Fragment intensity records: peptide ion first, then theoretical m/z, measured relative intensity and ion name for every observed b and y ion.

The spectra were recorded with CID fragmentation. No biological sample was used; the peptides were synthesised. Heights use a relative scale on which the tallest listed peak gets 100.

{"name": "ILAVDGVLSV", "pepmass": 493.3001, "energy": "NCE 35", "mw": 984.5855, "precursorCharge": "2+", "mass": [205.118, 227.175, 298.213, 318.202, 397.281, 417.271, 474.292, 512.308, 569.329, 589.319, 668.398, 688.388, 759.425, 781.482, 868.514, 872.509], "i": [6, 34, 1, 1, 2, 3, 1, 1, 1, 1, 1, 1, 100, 7, 10, 3], "ion": ["y2", "b2", "b3", "y3", "b4", "y4", "y5", "b5", "b6", "y6", "b7", "y7", "y8", "b8", "b9", "y9"]}

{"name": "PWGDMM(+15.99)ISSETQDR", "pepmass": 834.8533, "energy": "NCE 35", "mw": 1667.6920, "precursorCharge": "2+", "mass": [284.139, 290.146, 341.161, 411.683, 418.204, 456.188, 468.225, 519.252, 587.228, 607.263, 648.295, 664.776, 693.287, 734.264, 735.327, 786.327, 822.359, 847.348, 934.380, 935.443, 1021.412, 1082.478, 1150.454, 1213.519, 1251.502, 1328.546, 1379.561, 1385.567, 1494.588, 1571.646], "i": [21, 3, 4, 2, 8, 37, 1, 25, 16, 6, 15, 2, 1, 52, 47, 34, 100, 22, 11, 61, 4, 35, 14, 44, 2, 10, 3, 72, 15, 3], "ion": ["b2", "y2", "b3", "y7²⁺", "y3", "b4", "y8²⁺", "y4", "b5", "y10²⁺", "y5", "y11²⁺", "y12²⁺", "b6", "y6", "y13²⁺", "y7", "b7", "b8", "y8", "b9", "y9", "b10", "y10", "b11", "y11", "b12", "y12", "b13", "y13"]}

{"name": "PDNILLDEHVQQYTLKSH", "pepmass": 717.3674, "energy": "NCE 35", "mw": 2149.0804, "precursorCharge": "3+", "mass": [213.087, 243.109, 293.171, 327.130, 371.204, 374.703, 440.214, 484.288, 524.259, 552.296, 553.298, 573.793, 585.336, 620.825, 637.822, 666.382, 685.347, 701.852, 742.860, 748.399, 781.409, 783.383, 799.402, 833.907, 855.944, 876.457, 890.449, 910.452, 912.486, 954.497, 969.508, 998.013, 1004.516, 1027.021, 1047.510, 1103.584, 1146.579, 1240.643, 1274.638, 1369.686, 1402.696, 1484.713, 1565.759, 1597.797, 1666.807, 1779.891], "i": [3, 4, 1, 13, 3, 1, 11, 3, 5, 5, 7, 2, 5, 4, 3, 6, 32, 5, 24, 6, 9, 3, 51, 2, 100, 4, 2, 1, 19, 2, 35, 8, 6, 16, 2, 3, 2, 1, 1, 1, 1, 1, 1, 1, 1, 1], "ion": ["b2", "y2", "y5²⁺", "b3", "y3", "y6²⁺", "b4", "y4", "b9²⁺", "y9²⁺", "b5", "b10²⁺", "y5", "y10²⁺", "b11²⁺", "b6", "y11²⁺", "b12²⁺", "y12²⁺", "y6", "b7", "b13²⁺", "y13²⁺", "b14²⁺", "y14²⁺", "y7", "b15²⁺", "b8", "y15²⁺", "b16²⁺", "y16²⁺", "b17²⁺", "y8", "y17²⁺", "b9", "y9", "b10", "y10", "b11", "y11", "b12", "y12", "b13", "y13", "b14", "b15"]}

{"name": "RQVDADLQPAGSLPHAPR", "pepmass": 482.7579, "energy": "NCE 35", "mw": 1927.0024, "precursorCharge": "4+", "mass": [143.087, 172.108, 175.119, 193.112, 250.135, 272.172, 278.824, 285.167, 285.653, 289.164, 302.503, 334.854, 343.167, 343.209, 345.706, 377.540, 384.235, 389.222, 399.709, 415.235, 417.733, 453.251, 453.577, 463.738, 477.256, 480.268, 499.262, 501.778, 512.265, 529.274, 547.783, 552.953, 565.807, 570.299, 576.294, 577.320, 585.304, 622.349, 676.352, 679.862, 685.326, 690.405, 715.381, 724.878, 772.894, 777.437, 793.408, 798.410, 822.429, 834.458, 877.453, 905.495, 926.469, 1023.522], "i": [1, 1, 1, 1, 1, 1, 1, 1, 1, 1, 1, 45, 1, 1, 2, 5, 2, 1, 33, 2, 3, 2, 2, 34, 1, 1, 1, 100, 1, 1, 1, 1, 5, 2, 1, 1, 1, 1, 1, 1, 11, 1, 1, 1, 1, 1, 1, 3, 1, 1, 1, 1, 7, 1], "ion": ["b2²⁺", "y3²⁺", "y1", "y5³⁺", "b4²⁺", "y2", "y8³⁺", "b2", "b5²⁺", "y5²⁺", "y9³⁺", "y10³⁺", "b6²⁺", "y3", "y6²⁺", "y11³⁺", "b3", "y7²⁺", "b7²⁺", "y12³⁺", "y8²⁺", "y9²⁺", "y13³⁺", "b8²⁺", "y14³⁺", "y4", "b4", "y10²⁺", "b9²⁺", "b15³⁺", "b10²⁺", "b16³⁺", "y11²⁺", "b5", "b11²⁺", "y5", "b17³⁺", "y12²⁺", "b13²⁺", "y13²⁺", "b6", "y6", "y14²⁺", "b14²⁺", "y15²⁺", "y7", "b15²⁺", "b7", "y16²⁺", "y8", "b17²⁺", "y9", "b8", "b9"]}

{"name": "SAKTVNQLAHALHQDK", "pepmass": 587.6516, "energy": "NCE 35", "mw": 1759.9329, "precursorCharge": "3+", "mass": [244.147, 262.140, 264.132, 287.171, 301.169, 356.193, 365.198, 388.219, 390.198, 421.740, 424.722, 457.259, 460.241, 487.287, 525.788, 527.257, 561.307, 601.330, 617.849, 637.834, 640.341, 686.378, 687.368, 711.378, 729.389, 737.892, 750.408, 801.939, 807.921, 837.458, 842.473, 848.437, 913.510, 919.474, 1032.558, 1050.569, 1160.617, 1234.690, 1274.660], "i": [4, 3, 1, 3, 2, 2, 3, 5, 3, 1, 18, 4, 5, 18, 17, 14, 19, 3, 2, 8, 11, 16, 21, 16, 32, 100, 12, 32, 30, 1, 3, 13, 9, 7, 2, 1, 1, 1, 1], "ion": ["b5²⁺", "y2", "y4²⁺", "b3", "b6²⁺", "y6²⁺", "b7²⁺", "b4", "y3", "b8²⁺", "y7²⁺", "b9²⁺", "y8²⁺", "b5", "b10²⁺", "y4", "b11²⁺", "b6", "b12²⁺", "y11²⁺", "y5", "b13²⁺", "y12²⁺", "y6", "b7", "y13²⁺", "b14²⁺", "y14²⁺", "b15²⁺", "y15²⁺", "b8", "y7", "b9", "y8", "y9", "b10", "y10", "b12", "y11"]}

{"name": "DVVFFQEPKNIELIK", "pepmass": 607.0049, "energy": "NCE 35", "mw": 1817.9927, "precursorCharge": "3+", "mass": [187.144, 215.103, 251.665, 260.197, 308.207, 314.171, 373.281, 461.239, 477.803, 502.324, 542.324, 545.782, 608.308, 615.408, 659.346, 679.888, 723.867, 729.451, 736.366, 753.422, 780.409, 802.956, 836.951, 852.490, 857.545, 865.409, 954.598, 962.462, 1083.641, 1090.557, 1204.600, 1211.699, 1317.684, 1446.726], "i": [17, 17, 1, 1, 1, 12, 1, 4, 2, 1, 1, 1, 1, 1, 1, 18, 1, 1, 1, 72, 1, 100, 1, 1, 2, 1, 1, 1, 1, 1, 1, 1, 1, 1], "ion": ["y3²⁺", "b2", "y4²⁺", "y2", "y5²⁺", "b3", "y3", "b4", "y8²⁺", "y4", "y9²⁺", "b9²⁺", "b5", "y5", "b11²⁺", "y11²⁺", "b12²⁺", "y6", "b6", "y12²⁺", "b13²⁺", "y13²⁺", "b14²⁺", "y14²⁺", "y7", "b7", "y8", "b8", "y9", "b9", "b10", "y10", "b11", "b12"]}